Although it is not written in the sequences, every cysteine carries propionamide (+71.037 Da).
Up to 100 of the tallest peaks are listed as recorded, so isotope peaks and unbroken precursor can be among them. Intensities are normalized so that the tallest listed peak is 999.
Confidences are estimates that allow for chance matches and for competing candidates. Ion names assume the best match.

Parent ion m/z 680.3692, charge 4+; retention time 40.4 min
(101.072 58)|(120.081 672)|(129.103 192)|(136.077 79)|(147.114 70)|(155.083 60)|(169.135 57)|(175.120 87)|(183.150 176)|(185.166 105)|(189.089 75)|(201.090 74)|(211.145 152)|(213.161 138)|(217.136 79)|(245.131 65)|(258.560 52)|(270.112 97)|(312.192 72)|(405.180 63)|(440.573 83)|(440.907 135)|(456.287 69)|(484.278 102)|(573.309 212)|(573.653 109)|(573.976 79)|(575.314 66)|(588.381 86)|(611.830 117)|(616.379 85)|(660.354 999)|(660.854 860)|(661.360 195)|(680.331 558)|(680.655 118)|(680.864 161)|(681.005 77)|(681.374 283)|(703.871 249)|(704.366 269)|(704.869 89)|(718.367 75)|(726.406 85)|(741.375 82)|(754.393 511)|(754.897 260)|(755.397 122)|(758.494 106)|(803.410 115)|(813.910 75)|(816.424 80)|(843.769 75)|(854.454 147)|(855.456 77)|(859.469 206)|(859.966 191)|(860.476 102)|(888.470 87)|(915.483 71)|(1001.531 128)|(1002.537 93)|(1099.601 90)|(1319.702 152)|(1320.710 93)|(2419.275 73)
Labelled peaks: 660.354 y12++ | 660.854 y12++ M+1 | 120.081 immonium F | 754.393 y14++ | 704.366 y13++ M+1 | 754.897 y14++ M+1 | 703.871 y13++ | 573.309 y16+++ | 859.469 y16++ | 661.360 y12++ M+2 | 859.966 y16++ M+1 | 183.150 int PI-CO | 1319.702 y12 | 211.145 int PI | 854.454 b9 | 213.161 int VI | 440.907 y12+++ M+1 | 1001.531 b10 | 755.397 y14++ M+2 | 611.830 y11++ | 758.494 y7 | 185.166 int VI-CO | 484.278 b5 | 860.476 y16++ M+2 | 270.112 int PGD | 1320.710 y12 M+1 | 1002.537 b10 M+1 | 704.869 y13++ M+2 | 175.120 y1 | 588.381 y5 | 726.406 b7 | 440.573 y12+++ | 136.077 immonium Y | 217.136 int FP-CO | 855.456 b9 M+1 | 189.089 int TS | 312.192 int PIT | 456.287 a5 | 245.131 int FP | 405.180 int EAGF | 155.083 int PG
Proposed peptide: LGVDVIEAGFPITSPGDYEAVKTIAR (fairly high, 90%)
Modifications: none
Calculated monoisotopic mass: 2717.4276 Da
Precursor mass error: +7.4 ppm
Explained intensity: 73%
Bond coverage: 11 of 25
Protein match: 2-isopropylmalate synthase (leuA, A0A1M6E579)
Observed mass: 2717.448 Da
Order not shown by the fragments: L1-V5, I6-E7, A8-G9, P11-I12, G16-E19, A20-V21, K22-A25

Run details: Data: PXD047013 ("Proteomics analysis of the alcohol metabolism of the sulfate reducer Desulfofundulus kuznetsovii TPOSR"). Taxonomy: Desulfofundulus sp. TPOSR. Sample details: strain: TPOSR (DSM 110707); genome: GCF_011393055.1; material: cells; treatment: lactate (20 mM) as electron donor; time: mid-exponential phase. Cleavage enzyme: trypsin. Recorded with HCD fragmentation (instrument: Orbitrap Exploris 480).